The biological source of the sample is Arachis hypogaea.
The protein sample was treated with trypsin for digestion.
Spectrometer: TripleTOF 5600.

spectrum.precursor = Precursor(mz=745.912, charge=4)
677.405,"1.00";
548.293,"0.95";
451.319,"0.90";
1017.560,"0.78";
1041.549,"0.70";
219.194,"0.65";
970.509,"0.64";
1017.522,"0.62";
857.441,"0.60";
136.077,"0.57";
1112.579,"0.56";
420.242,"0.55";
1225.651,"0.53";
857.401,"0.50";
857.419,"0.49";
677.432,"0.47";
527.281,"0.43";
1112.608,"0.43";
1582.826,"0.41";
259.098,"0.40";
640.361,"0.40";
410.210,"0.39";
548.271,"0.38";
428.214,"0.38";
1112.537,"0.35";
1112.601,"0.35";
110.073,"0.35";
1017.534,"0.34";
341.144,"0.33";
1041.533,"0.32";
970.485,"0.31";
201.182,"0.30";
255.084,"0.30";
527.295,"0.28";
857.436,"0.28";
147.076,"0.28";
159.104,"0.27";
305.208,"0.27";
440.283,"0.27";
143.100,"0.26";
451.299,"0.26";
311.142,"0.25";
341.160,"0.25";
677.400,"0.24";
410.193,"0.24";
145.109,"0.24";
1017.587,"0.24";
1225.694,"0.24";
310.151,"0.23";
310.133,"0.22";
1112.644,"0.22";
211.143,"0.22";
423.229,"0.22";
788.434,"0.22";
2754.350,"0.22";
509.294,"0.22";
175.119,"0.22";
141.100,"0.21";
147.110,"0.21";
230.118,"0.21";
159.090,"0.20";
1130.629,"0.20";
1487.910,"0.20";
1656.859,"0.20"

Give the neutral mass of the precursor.
2979.619 Da. Working: subtract the proton mass 1.00728 from the m/z, then multiply by 4.

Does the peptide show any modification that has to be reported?
Yes, report an iTRAQ 8-plex tag on the N-terminus and an iTRAQ 8-plex tag on K23.

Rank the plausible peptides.
[+304.2054]-DQPPDLAALVPSGSVVLPDQPEK[+304.2054] (confidence 0.99)

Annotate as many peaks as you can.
{"341.14": "internal PDQ", "420.24": "b1", "428.21": "internal PSGSV", "451.32": "y1", "527.28": "internal PSGSVV", "548.29": "b2", "677.41": "y3", "788.43": "y4-17", "857.44": "b5", "970.51": "b6", "1017.56": "y6", "1041.55": "b7", "1112.58": "b8", "1112.61": "y7-18", "1130.63": "y7", "1225.69": "b9"}

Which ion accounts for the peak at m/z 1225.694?
mz=1225.694; ion=b9; description=the first 9 residues (DQPPDLAAL), charge 1+

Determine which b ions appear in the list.
b1, b2, b5, b6, b7, b8 and b9.

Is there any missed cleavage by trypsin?
None present.